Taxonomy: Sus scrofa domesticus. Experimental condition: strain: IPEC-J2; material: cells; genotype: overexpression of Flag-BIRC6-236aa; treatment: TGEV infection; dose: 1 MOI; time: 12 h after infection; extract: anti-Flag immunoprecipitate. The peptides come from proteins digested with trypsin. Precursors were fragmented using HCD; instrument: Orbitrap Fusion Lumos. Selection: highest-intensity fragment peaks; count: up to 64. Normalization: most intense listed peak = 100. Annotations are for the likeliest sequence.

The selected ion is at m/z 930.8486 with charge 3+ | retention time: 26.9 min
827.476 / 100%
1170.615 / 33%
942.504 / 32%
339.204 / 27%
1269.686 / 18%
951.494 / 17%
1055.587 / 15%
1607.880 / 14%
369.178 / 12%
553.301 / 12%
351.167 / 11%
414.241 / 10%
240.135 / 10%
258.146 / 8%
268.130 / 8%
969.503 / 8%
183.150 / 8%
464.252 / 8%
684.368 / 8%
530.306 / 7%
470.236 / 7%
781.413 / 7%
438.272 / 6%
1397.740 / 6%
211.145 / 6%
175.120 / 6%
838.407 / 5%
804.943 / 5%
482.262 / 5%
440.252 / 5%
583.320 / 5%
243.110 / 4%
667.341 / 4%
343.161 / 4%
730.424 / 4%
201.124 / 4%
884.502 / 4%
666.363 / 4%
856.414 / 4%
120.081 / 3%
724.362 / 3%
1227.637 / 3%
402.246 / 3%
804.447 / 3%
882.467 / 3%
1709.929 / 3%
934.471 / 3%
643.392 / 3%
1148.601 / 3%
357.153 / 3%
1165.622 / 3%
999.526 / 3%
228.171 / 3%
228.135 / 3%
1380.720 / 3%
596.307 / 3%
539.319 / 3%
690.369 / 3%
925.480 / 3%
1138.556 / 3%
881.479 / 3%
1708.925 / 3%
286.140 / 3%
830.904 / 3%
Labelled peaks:
m/z 175.120: y(1)+ +R
m/z 402.246: y(3)+ +QV
m/z 530.306: y(4)+ +Q
m/z 643.392: y(5)+ +I
m/z 730.424: y(6)+ +S
m/z 827.476: y(7)+ +P
m/z 414.241: y(7)++
m/z 942.504: y(8)+ +D
m/z 1055.587: y(9)+ +I
m/z 1170.615: y(10)+ +D
m/z 1269.686: y(11)+ +V
m/z 1397.740: y(12)+ +Q
m/z 1607.880: y(14)+ +PL
m/z 804.447: y(14)++
m/z 1708.925: y(15)+ +T
m/z 286.140: b(2)+ +[Carbamidomethyl]-EV
m/z 856.414: b(7)+
m/z 969.503: b(8)+ +L
m/z 925.480: y(8)-NH3+
m/z 1380.720: y(12)-NH3+
m/z 690.369: y(12)-H2O++
m/z 268.130: b(2)-H2O+
m/z 369.178: b(3)-H2O+
m/z 482.262: b(4)-H2O+
m/z 596.307: b(5)-H2O+
m/z 724.362: b(6)-H2O+
m/z 838.407: b(7)-H2O+
m/z 951.494: b(8)-H2O+
m/z 1165.622: b(10)-H2O+
m/z 258.146: a(2)+
m/z 183.150: internal PL-CO
m/z 201.124: internal VT
m/z 211.145: internal PL
m/z 228.135: internal IN
m/z 243.110: internal NQ
m/z 339.204: internal PLQ
m/z 343.161: internal QVD
m/z 357.153: internal NQN
m/z 438.272: internal PLQV
m/z 440.252: internal TPLQ
m/z 470.236: internal INQN
m/z 553.301: internal PLQVD
m/z 804.943: y(14)++ isotope
m/z 1709.929: y(15)+ isotope
Sequence: [Carbamidomethyl]-EVTINQNLLTPLQVDIDPSIQQVR
Probability: 20%
Alternative assignments: E[Carbamidomethyl]VTINQNLLTPLQVDIDPSIQQVR (20%); other (60%)